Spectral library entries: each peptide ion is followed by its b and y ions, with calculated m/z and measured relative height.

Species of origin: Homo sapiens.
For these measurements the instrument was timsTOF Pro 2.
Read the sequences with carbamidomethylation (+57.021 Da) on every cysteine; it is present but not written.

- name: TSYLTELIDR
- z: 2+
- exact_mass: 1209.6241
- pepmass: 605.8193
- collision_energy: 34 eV
peak|m/z|intensità %|assegnazione
1|352.150|26|b3
2|403.230|22|y3
3|465.234|34|b4
4|516.314|39|y4
5|566.282|15|b5
6|645.357|24|y5
7|695.325|27|b6
8|746.404|55|y6
9|859.488|100|y7
10|1022.552|17|y8
END

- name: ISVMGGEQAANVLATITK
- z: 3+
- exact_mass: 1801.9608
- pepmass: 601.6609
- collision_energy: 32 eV
peak|m/z|intensità %|assegnazione
1|300.192|53|b3
2|431.232|19|b4
3|462.292|38|y4
4|533.329|54|y5
5|646.413|100|y6
6|674.318|19|b7
7|745.482|30|y7
8|752.395|22|y15^2
9|802.376|29|b8
10|859.525|18|y8
11|873.413|35|b9
12|930.562|38|y9
13|944.451|19|b10
14|1001.599|21|y10
15|1058.494|22|b11
16|1372.743|8|y14
END

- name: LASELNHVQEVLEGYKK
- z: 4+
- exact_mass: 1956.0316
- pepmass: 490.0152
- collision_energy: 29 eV
peak|m/z|intensità %|assegnazione
1|275.208|63|y2
2|495.293|77|y4
3|547.298|69|y9^2
4|624.335|34|y5
5|737.419|100|y6
6|778.925|50|y13^2
7|843.446|59|y14^2
8|1093.589|53|y9
9|1121.559|30|b10
END

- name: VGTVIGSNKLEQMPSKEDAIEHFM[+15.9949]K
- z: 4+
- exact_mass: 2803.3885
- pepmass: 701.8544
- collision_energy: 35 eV
peak|m/z|intensità %|assegnazione
1|258.145|42|b3
2|289.641|65|y4^2
3|294.148|52|y2
4|357.213|44|b4
5|441.217|23|y3
6|446.223|100|y7^2
7|470.297|36|b5
8|527.319|50|b6
9|568.258|70|y9^2
10|578.276|85|y4
11|614.351|4|b7
12|675.822|29|y11^2
13|707.318|37|y5
14|724.348|49|y12^2
15|820.402|65|y6
16|853.897|30|y14^2
17|891.439|32|y7
18|918.419|28|y15^2
19|957.485|20|b18^2
20|969.573|35|b10
21|974.961|39|y16^2
22|1006.466|52|y8
23|1039.008|51|y17^2
24|1096.030|55|y18^2
25|1135.509|35|y9
26|1139.546|31|y19^2
27|1168.057|40|y20^2
28|1224.599|51|y21^2
29|1447.689|32|y12
END

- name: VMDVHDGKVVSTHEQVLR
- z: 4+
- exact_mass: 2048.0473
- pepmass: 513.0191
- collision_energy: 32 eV
peak|m/z|intensità %|assegnazione
1|387.271|34|y3
2|391.219|72|y6^2
3|441.711|56|b8^2
4|441.743|52|y7^2
5|485.259|79|y8^2
6|515.330|78|y4
7|644.373|100|y5
8|648.375|60|y11^2
9|697.297|39|b6
10|734.399|43|y13^2
11|781.432|48|y6
12|802.929|58|y14^2
13|882.414|35|b8
14|882.479|34|y7
15|909.977|54|y16^2
16|969.511|62|y8
17|981.482|43|b9
18|1068.580|20|y9
19|1167.648|14|y10
20|1352.765|32|y12
END